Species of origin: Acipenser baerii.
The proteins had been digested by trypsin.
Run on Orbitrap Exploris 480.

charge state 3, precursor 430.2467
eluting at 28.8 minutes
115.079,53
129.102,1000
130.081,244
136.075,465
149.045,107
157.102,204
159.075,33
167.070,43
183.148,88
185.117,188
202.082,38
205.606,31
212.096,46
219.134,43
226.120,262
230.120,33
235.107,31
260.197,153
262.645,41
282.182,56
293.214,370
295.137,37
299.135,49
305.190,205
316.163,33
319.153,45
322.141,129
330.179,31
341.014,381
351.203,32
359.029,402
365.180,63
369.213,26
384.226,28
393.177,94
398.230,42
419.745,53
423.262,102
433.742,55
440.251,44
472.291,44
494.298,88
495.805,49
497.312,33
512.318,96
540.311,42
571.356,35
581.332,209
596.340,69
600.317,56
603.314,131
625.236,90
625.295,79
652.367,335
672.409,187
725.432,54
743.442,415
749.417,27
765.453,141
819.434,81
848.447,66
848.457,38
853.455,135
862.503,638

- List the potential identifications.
  PSNKPLASAYIK (very strong, 99%)

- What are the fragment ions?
  129.102 -> y1-18; 136.075 -> imm(Y); 205.606 -> b4-17^2; 260.197 -> y2; 262.645 -> b5^2; 282.182 -> PLA internal; 299.135 -> b3; 322.141 -> SAY internal; 330.179 -> SNK internal; 369.213 -> PLAS internal; 393.177 -> ASAY internal; 423.262 -> y3; 433.742 -> b9^2; 440.251 -> PLASA internal; 494.298 -> y4; 495.805 -> y9^2; 581.332 -> y5; 596.340 -> y11^2; 603.314 -> PLASAY internal; 652.367 -> y6; 765.453 -> y7; 848.457 -> b9-18; 862.503 -> y8